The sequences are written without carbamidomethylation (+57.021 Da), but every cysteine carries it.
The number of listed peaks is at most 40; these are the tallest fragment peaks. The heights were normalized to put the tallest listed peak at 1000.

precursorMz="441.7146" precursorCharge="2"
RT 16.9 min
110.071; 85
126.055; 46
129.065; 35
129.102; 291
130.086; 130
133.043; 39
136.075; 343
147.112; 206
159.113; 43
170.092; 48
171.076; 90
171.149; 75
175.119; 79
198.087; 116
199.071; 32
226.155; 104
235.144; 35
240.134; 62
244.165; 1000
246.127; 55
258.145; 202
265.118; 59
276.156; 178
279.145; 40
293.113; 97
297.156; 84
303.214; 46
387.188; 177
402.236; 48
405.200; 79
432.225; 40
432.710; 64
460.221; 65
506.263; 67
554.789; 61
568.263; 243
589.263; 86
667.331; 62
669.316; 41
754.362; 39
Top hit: QSVYEEK
Confidence: 99%
Also possible: n/a
PTMs: none | Chemical formula: C38H59N9O15 | Error: +1.8 ppm | Explained intensity: 54% | Taxon: Homo sapiens
Labelled peaks:
129.102,y1-H2O
130.086,y1-NH3
136.075,immonium Y
147.112,y1
198.087,b2-H2O
199.071,b2-NH3
258.145,y2-H2O
265.118,YE-CO internal
276.156,y2
293.113,YE internal
297.156,b3-H2O
387.188,y3-H2O
405.200,y3
432.710,precursor-H2O²⁺
460.221,b4-H2O
568.263,y4
589.263,b5-H2O
667.331,y5
754.362,y6

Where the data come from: Species of origin: Homo sapiens. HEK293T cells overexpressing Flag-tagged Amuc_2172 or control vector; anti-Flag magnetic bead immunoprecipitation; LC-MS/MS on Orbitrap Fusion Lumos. Conditions of this sample: strain: HEK293T; material: cells; genotype: overexpression of Flag-tagged Amuc_2172; treatment: bait: Flag-Amuc_2172; extract: anti-Flag immunoprecipitation. Enzyme: trypsin. MS/MS on Orbitrap Fusion Lumos, fragmentation by HCD.